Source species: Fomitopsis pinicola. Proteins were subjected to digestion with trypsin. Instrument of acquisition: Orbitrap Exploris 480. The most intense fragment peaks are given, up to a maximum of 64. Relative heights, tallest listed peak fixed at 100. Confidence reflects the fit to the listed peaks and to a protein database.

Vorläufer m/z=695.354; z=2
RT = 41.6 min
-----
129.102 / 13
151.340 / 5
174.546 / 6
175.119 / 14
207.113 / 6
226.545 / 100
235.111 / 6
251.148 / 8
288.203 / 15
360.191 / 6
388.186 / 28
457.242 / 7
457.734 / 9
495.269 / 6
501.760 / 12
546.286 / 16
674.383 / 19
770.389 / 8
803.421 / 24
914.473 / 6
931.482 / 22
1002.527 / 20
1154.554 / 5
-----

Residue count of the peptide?
Its length is 11 residues.

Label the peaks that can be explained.
y1 +R	175.12
y2 +I	288.20
y4 +EE	546.29
y5 +K	674.38
y6 +E	803.42
y7 +Q	931.48
y8 +A	1002.53
y8^2	501.76
b3 +[Gln->pyro-Glu]-QYL	388.19
y7-H2O^2	457.24
y7-NH3^2	457.73
a3	360.19

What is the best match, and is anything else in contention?
[Gln->pyro-Glu]-QYLAQEKEEIR
Match probability: 99%

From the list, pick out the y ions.
y1, y2, y4, y5, y6, y7 and y8.

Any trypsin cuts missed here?
The enzyme failed to cut after K7, giving a count of 1.

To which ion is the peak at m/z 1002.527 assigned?
For m/z 1002.527, the assignment is y8: the last 8 residues (AQEKEEIR), charge 1+.